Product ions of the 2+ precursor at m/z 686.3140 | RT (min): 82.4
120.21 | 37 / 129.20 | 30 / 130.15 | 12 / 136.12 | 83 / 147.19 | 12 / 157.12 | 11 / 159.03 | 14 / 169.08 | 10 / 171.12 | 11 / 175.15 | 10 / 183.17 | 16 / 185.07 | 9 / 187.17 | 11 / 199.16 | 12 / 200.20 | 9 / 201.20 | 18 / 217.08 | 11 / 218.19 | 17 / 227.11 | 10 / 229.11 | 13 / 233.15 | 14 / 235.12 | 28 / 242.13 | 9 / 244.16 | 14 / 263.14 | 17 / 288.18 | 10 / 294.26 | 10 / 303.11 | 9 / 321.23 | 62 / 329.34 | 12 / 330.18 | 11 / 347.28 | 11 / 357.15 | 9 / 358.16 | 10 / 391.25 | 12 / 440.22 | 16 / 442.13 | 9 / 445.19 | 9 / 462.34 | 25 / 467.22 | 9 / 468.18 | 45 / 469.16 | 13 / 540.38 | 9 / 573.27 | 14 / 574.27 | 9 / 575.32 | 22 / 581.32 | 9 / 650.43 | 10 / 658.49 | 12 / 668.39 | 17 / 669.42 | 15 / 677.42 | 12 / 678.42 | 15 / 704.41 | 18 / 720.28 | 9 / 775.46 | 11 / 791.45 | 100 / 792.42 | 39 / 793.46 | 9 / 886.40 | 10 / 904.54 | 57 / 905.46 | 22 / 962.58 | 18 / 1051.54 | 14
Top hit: [Formyl]-EYFLSEIDEAK, highly likely, 90%
Formula: C62H90N12O23
Monoisotopic mass: 1370.6242 Da
Bond coverage: 9 of 10
Protein: Kelch-like protein 41 (KLHL41, O60662)
Location: 60-70
Fragment annotation: 120.21 -> F immonium; 129.20 -> y1-H2O; 136.12 -> Y immonium; 147.19 -> y1; 201.20 -> y2-NH3; 218.19 -> y2; 288.18 -> y5²⁺; 303.11 -> b2-H2O; 321.23 -> b2; 347.28 -> y3; 440.22 -> a3; 462.34 -> y4; 468.18 -> b3; 469.16 -> b3 M+1; 575.32 -> y5; 581.32 -> b4; 650.43 -> b5-H2O; 668.39 -> b5; 677.42 -> prec-H2O²⁺; 704.41 -> y6; 791.45 -> y7; 792.42 -> y7 M+1; 904.54 -> y8; 905.46 -> y8 M+1; 1051.54 -> y9

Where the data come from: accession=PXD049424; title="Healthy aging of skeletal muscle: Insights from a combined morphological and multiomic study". The sample comes from Homo sapiens. Experimental condition: material: skeletal muscle biopsy; clinical group: healthy (no neuromuscular disorder); extract: whole tissue protein lysate, tryptic digest. Protein digestion was performed with trypsin. Instrument: Orbitrap Fusion Lumos; fragmentation: HCD. Expect fragment mass errors of up to 0.5 m/z.